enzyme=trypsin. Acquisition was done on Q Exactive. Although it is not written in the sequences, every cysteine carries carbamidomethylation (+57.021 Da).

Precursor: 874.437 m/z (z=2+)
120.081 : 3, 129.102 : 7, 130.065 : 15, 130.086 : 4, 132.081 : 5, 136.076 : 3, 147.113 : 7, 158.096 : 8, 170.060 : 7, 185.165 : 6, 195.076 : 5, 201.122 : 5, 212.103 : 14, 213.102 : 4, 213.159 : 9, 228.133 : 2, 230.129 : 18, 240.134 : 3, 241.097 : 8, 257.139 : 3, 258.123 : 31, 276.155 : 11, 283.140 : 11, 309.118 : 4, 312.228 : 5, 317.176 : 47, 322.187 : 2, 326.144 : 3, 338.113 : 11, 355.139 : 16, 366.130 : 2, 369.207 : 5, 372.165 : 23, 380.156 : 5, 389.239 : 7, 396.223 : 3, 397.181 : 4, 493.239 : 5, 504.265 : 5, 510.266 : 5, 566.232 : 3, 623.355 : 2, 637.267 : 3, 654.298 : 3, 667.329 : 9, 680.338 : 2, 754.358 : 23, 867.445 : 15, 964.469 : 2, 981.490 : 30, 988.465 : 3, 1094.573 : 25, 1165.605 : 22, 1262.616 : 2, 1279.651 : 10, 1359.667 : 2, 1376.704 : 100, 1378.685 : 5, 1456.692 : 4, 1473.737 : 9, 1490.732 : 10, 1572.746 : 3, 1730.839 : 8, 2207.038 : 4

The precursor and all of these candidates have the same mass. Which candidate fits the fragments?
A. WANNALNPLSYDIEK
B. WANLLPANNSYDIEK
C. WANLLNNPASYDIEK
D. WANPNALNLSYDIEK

D, i.e. WANPNALNLSYDIEK. Series b and y, matched ions: 11 for A, 10 for B, 10 for C and 15 for D.

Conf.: confident
Labelled peaks: 147.113 (y(1)) | 276.155 (y(2)) | 389.239 (y(3)) | 504.265 (y(4)) | 667.329 (y(5)) | 754.358 (y(6)) | 867.445 (y(7)) | 981.490 (y(8)) | 1094.573 (y(9)) | 1165.605 (y(10)) | 1279.651 (y(11)) | 1376.704 (y(12)) | 258.123 (b(2)) | 372.165 (b(3)) | 654.298 (b(6)) | 129.102 (y(1)-H2O) | 130.086 (y(1)-NH3) | 964.469 (y(8)-NH3) | 1262.616 (y(11)-NH3) | 1359.667 (y(12)-NH3) | 680.338 (y(12)-NH3^2+) | 355.139 (b(3)-NH3) | 566.232 (b(5)-NH3) | 637.267 (b(6)-NH3) | 230.129 (a(2)) | 201.122 (int(LS)) | 212.103 (int(NP)) | 228.133 (int(LN)) | 283.140 (int(ANP)) | 326.144 (int(NPN)) | 366.130 (int(SYD)) | 396.223 (int(PNAL)) | 397.181 (int(ANPN)) | 510.266 (int(PNALN)) | 136.076 (immonium Y)